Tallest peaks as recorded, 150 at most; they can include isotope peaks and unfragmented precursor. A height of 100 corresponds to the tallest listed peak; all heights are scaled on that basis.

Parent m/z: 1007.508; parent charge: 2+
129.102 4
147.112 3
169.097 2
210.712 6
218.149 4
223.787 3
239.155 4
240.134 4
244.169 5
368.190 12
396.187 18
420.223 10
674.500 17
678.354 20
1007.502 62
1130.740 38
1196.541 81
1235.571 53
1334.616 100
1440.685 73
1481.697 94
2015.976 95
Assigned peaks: y1 147.112, y2 218.149, y4 420.223, b4 396.187, b11 1235.571, b12 1334.616, b13 1481.697, y1-18 129.102, a4 368.190, precursor^2 1007.502
Sequence: [-17.0265]-QQGVPDRVNEEVFIAMAK
Estimated confidence: 90%
Close rivals: none close
Mods: cyclisation to pyroglutamate on the N-terminus
Chemical formula: C88H140N24O28S
Theoretical neutral mass: 2012.9990 Da
Bonds covered: 7 of 17
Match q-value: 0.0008
Source protein: Phytoene dehydrogenase (PDS, Q6J213)
Taxon: Chlamydomonas reinhardtii
Order taken from the database: Q1-V4, P5-E11, A15-M16

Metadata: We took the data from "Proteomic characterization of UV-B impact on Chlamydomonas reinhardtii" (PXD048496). The sample originates from Chlamydomonas reinhardtii. Sample details: material: cells, membrane-enriched pellet; treatment: UV-B; time: 16 h; medium: High Salt Medium. Proteolytic enzyme: trypsin. Analysis was carried out on Q Exactive HF.